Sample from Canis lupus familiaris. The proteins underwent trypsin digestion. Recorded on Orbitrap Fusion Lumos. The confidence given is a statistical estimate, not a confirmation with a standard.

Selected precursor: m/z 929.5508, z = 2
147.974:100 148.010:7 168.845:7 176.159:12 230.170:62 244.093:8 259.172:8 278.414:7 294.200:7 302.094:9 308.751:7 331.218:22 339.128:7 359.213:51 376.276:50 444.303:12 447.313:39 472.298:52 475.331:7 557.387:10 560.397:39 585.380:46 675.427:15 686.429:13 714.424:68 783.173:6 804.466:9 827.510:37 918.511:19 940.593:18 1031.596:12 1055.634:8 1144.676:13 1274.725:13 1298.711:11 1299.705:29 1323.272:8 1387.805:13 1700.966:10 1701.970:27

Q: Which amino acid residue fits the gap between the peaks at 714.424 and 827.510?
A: A gap of 113.086 fits leucine or isoleucine (L/I), residue mass 113.084.

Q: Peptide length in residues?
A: 12 residues long.

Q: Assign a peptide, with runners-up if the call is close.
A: (tmt)-ELLEIINEDIAK(tmt) - confident

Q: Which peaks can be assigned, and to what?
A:
- intact tag, 230.170
- internal NE, 244.093
- a1, 331.218
- b1, 359.213
- y1, 376.276
- a2, 444.303
- y2, 447.313
- b2, 472.298
- a3, 557.387
- y3, 560.397
- b3, 585.380
- y4, 675.427
- a4, 686.429
- b4, 714.424
- y5, 804.466
- b5, 827.510
- y6, 918.511
- b6, 940.593
- y7, 1031.596
- y8, 1144.676
- b9, 1298.711

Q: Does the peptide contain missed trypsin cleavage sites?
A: Zero.

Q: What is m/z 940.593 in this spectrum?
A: At m/z 940.593: b6, corresponding to the first 6 residues (ELLEII), charge 1+.

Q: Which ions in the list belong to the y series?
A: y1, y2, y3, y4, y5, y6, y7 and y8.

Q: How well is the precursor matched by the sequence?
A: Theoretical m/z = 929.5505, thus error = +0.3 ppm.